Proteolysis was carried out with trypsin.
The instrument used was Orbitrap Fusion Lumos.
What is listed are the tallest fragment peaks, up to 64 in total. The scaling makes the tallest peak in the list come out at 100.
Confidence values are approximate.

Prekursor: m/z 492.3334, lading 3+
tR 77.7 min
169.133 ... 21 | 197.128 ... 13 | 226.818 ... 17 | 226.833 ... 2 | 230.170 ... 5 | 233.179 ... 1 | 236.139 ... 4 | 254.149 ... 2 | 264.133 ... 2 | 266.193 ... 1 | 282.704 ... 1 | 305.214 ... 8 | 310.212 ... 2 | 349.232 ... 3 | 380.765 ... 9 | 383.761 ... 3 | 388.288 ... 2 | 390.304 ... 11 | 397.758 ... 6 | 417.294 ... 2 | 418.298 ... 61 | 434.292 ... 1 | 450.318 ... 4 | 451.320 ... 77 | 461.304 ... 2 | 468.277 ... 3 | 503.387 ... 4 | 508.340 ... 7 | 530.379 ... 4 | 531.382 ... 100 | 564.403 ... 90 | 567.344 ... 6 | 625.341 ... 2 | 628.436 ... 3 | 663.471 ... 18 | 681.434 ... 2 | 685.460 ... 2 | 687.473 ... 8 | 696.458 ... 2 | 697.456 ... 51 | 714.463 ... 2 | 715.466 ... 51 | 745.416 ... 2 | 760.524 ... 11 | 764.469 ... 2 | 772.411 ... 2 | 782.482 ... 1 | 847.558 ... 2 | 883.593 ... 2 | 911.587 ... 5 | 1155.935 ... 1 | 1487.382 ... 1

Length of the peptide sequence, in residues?
8 residues long.

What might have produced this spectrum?
(tmtpro)-ILPSPVIK(tmtpro) (confidence 99%)

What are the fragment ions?
169.133 = internal PV-CO, 197.128 = internal PV, 282.704 = y2²⁺, 305.214 = cleaved tag, 310.212 = internal PVI, 380.765 = y4²⁺, 390.304 = a1, 418.298 = b1, 434.292 = y1-NH3, 451.320 = y1, 503.387 = a2, 531.382 = b2, 564.403 = y2, 628.436 = b3, 663.471 = y3, 687.473 = a4, 697.456 = b4-H2O, 715.466 = b4, 760.524 = y4, 847.558 = y5, 883.593 = a6, 911.587 = b6